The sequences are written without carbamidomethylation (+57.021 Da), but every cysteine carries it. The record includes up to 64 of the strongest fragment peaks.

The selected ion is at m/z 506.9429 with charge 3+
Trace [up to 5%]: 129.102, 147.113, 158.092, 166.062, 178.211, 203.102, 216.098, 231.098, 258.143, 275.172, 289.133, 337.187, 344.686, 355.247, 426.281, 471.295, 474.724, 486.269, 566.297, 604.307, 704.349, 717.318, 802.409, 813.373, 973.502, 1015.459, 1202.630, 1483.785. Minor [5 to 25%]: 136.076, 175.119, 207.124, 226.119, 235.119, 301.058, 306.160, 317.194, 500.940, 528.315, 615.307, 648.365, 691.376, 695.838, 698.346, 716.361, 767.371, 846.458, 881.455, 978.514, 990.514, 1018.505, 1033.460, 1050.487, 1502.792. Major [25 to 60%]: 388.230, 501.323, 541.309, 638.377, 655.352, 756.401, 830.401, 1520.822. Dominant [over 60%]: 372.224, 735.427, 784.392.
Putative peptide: RVVADNEPHLAAAR
Reliability: near certain
PTMs: none; Elemental formula: C64H107N23O20; Bond coverage: 10 of 13; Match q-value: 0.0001; Taxon: Trichoplusia ni; Observed mass: 1517.807 Da; Order not fixed by the main ion series: R1-V3
Marked peaks: 158.092 -> y1-NH3, 175.119 -> y1, 207.124 -> int. PH-CO, 235.119 -> int. PH, 317.194 -> y3, 355.247 -> b3, 388.230 -> y4, 426.281 -> b4, 500.940 -> parent-H2O(3+), 541.309 -> b5, 566.297 -> b10(2+), 638.377 -> y6, 655.352 -> b6, 735.427 -> y7, 756.401 -> a7, 767.371 -> b7-NH3, 784.392 -> b7, 846.458 -> y8-H2O, 881.455 -> b8, 978.514 -> y9, 990.514 -> a9, 1018.505 -> b9, 1202.630 -> b11

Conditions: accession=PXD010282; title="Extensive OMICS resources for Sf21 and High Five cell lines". Organisms in this study: Spodoptera frugiperda and Trichoplusia ni. Proteins were cut into peptides with trypsin. The peak lists were processed by MaxQuant, which moves fragments of known charge to their 1+ m/z.